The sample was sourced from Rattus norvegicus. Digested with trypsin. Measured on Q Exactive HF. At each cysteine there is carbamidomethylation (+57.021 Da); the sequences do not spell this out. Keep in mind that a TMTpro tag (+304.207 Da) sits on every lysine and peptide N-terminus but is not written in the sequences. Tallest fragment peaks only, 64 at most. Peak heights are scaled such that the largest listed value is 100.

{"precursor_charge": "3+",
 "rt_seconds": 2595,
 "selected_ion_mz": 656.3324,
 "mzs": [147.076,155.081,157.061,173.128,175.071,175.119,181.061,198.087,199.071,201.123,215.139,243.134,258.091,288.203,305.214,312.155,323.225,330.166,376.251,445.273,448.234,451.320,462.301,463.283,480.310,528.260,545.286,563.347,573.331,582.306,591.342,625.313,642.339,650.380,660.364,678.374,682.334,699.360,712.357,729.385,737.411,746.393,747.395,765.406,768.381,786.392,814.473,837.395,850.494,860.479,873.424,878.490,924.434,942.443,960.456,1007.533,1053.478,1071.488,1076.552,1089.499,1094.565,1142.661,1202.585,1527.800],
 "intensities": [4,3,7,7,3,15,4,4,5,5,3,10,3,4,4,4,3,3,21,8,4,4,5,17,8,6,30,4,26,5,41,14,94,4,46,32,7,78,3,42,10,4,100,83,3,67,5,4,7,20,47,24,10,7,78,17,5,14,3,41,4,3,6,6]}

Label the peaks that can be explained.
y1 = 175.119, y2 = 288.203, y3 = 448.234, y4 = 545.286, y5 = 642.339, y6 = 699.360, y7 = 786.392, y8 = 873.424, y9 = 960.456, y10 = 1089.499, y11 = 1202.585, b1 = 376.251, b2 = 463.283, b3 = 591.342, b4 = 678.374, b5 = 765.406, b6 = 878.490, b7 = 1007.533, b8 = 1094.565, y4-NH3 = 528.260, y5-NH3 = 625.313, y6-NH3 = 682.334, y7-H2O = 768.381, y9-H2O = 942.443, y10-H2O = 1071.488, b2-H2O = 445.273, b3-H2O = 573.331, b4-H2O = 660.364, b5-H2O = 747.395, b6-H2O = 860.479, b8-H2O = 1076.552, a3 = 563.347, a4 = 650.380, a5 = 737.411, a6 = 850.494, int(SS-CO) = 147.076, int(GP) = 155.081, int(SS-H2O) = 157.061, int(SL-CO) = 173.128, int(SS) = 175.071, int(SL) = 201.123, int(LE-CO) = 215.139, int(LE) = 243.134, int(PC) = 258.091, int(SLE-H2O) = 312.155, int(SLE) = 330.166, cleaved tag = 305.214

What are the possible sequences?
ASQSSLESSSGPPCIR, 99%

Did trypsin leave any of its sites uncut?
None.